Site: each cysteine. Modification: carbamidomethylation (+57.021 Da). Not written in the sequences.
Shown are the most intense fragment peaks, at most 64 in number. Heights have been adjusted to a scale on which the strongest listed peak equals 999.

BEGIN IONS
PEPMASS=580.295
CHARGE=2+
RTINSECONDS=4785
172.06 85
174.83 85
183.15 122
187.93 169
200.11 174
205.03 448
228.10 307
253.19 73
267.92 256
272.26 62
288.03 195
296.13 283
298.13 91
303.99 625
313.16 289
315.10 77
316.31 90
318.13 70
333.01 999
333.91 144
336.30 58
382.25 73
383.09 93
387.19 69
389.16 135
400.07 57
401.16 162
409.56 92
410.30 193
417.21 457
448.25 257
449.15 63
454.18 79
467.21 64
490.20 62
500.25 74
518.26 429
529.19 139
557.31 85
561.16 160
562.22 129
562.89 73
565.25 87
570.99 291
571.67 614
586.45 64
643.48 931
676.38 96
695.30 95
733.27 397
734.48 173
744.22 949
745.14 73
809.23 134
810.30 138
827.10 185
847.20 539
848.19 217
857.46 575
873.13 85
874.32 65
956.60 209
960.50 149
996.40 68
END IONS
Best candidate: QAINGDLDWK (prob. 99%)
Modifications: none | Molecular formula: C51H78N14O17 | Share of listed intensity explained: 38% | Bonds covered: 7 of 9 | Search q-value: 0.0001 | Measured neutral mass: 1158.575 Da
Peak labels:
- 172.06: a2
- 183.15: b2-NH3
- 200.11: b2
- 296.13: b3-NH3
- 313.16: b3
- 315.10: y2-H2O
- 333.01: y2
- 410.30: b4-NH3
- 448.25: y3
- 449.15: y3 13C
- 467.21: b5-NH3
- 561.16: y4
- 571.67: prec-H2O^2+
- 676.38: y5
- 695.30: b7-NH3
- 733.27: y6
- 809.23: b8-H2O
- 810.30: b8-NH3
- 847.20: y7
- 848.19: y7 13C
- 960.50: y8
- 996.40: b9-NH3

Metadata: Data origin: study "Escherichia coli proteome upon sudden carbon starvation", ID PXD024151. The sample is from Escherichia coli. The study compares the proteome of Escherichia coli in exponential growth in LB with cells that were suddenly shifted to carbon-free M9 salts for 4 hours. Each condition has two biological replicates, analysed label-free. Recorded for this sample: material: cells. The digesting enzyme was trypsin. Mass spectrometer LTQ Orbitrap Elite, fragmentation CID. Fragments were measured at unit resolution, so match them within 0.5 m/z.